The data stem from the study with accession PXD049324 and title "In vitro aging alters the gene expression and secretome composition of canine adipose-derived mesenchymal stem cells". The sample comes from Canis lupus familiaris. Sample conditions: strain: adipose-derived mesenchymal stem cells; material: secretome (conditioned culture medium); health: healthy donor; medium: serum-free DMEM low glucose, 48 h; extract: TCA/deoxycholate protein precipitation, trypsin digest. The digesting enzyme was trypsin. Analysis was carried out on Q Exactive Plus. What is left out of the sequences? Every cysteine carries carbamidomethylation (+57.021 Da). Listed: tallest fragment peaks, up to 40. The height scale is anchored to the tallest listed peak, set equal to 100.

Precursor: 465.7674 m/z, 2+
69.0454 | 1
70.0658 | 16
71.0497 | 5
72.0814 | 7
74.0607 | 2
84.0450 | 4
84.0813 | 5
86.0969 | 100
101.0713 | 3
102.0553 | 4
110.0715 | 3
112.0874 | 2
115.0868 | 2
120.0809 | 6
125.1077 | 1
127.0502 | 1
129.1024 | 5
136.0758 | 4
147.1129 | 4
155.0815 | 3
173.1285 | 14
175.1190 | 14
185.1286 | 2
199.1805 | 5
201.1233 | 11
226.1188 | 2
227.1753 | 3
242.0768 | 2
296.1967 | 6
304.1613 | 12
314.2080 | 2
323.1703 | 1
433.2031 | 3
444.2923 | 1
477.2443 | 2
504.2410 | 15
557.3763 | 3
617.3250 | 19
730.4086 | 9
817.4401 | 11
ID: LSILAEER (99%)
Modified residues: none
Mass error: +2.2 ppm
Intensity explained: 75%
Measured neutral mass: 929.520 Da
Residues whose order the peaks leave open: none
Fragment annotation: imm E-H2O 84.0450, imm L/I 86.0969, imm E 102.0553, imm R-NH3 112.0874, a2 173.1285, y1 175.1190, internal-LA 185.1286, internal-IL-CO 199.1805, b2 201.1233, internal-IL 227.1753, b3-H2O 296.1967, y2 304.1613, b3 314.2080, y3 433.2031, y4 504.2410, y5 617.3250, y6 730.4086, y7 817.4401